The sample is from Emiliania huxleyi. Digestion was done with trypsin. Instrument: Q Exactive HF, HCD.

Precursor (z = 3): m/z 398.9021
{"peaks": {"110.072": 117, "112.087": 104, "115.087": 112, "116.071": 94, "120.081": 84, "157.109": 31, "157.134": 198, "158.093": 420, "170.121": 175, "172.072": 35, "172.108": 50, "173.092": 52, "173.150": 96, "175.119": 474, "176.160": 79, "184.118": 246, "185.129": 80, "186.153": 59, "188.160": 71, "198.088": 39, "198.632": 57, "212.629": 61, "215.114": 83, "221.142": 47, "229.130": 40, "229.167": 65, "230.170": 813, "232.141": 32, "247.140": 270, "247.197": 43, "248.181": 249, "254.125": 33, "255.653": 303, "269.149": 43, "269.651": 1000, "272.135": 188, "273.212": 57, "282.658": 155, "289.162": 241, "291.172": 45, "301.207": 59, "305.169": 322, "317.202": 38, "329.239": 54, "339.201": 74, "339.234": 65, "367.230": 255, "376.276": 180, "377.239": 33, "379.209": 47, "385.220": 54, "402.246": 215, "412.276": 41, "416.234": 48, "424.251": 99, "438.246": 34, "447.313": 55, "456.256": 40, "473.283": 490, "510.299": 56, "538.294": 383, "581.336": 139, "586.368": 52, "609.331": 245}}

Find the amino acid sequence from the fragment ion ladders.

The precursor is at m/z 398.9021, its charge is 3+, and its neutral mass is 1193.684 Da.

y-ion series, C-terminus onward, starting at 19.018 (water plus a proton):
y1 175.119: +156.101 = R
y2 232.141: +57.022 = G
y3 289.162: +57.021 = G
y4 402.246: +113.084 = L/I
y5 473.283: +71.037 = A
y6 586.368: +113.085 = L/I
Last y ion to whole peptide (MH+): 608.32 = an unresolved gap

Start at 1.007 (a proton) and follow the b series from the N-terminus:
b1 367.230: +366.223 = H with the terminal +229.16
b2 424.251: +57.021 = G
b3 538.294: +114.043 = N
b4 609.331: +71.037 = A

The assignment is [+229.1629]-HGNAIALGGR, and calculation gives its mass as 1193.683 Da. Caveat: nothing in these steps tells L from I.

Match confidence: 99%
Peak identities: 269.651 -> b(3)^2; 230.170 -> tag ion; 473.283 -> y(5); 175.119 -> y(1); 158.093 -> y(1)-17; 538.294 -> b(3); 305.169 -> b(4)^2; 367.230 -> b(1); 184.118 -> b(1)^2; 609.331 -> b(4); 289.162 -> y(3); 402.246 -> y(4); 157.134 -> int(AI-28); 272.135 -> y(3)-17; 581.336 -> a(4); 110.072 -> imm(H); 112.087 -> imm(R-17); 424.251 -> b(2); 215.114 -> y(2)-17; 185.129 -> int(AI); 339.234 -> a(1); 212.629 -> b(2)^2; 510.299 -> a(3); 385.220 -> y(4)-17; 586.368 -> y(6); 456.256 -> y(5)-17; 172.072 -> int(GN); 232.141 -> y(2); 157.109 -> y(1)-18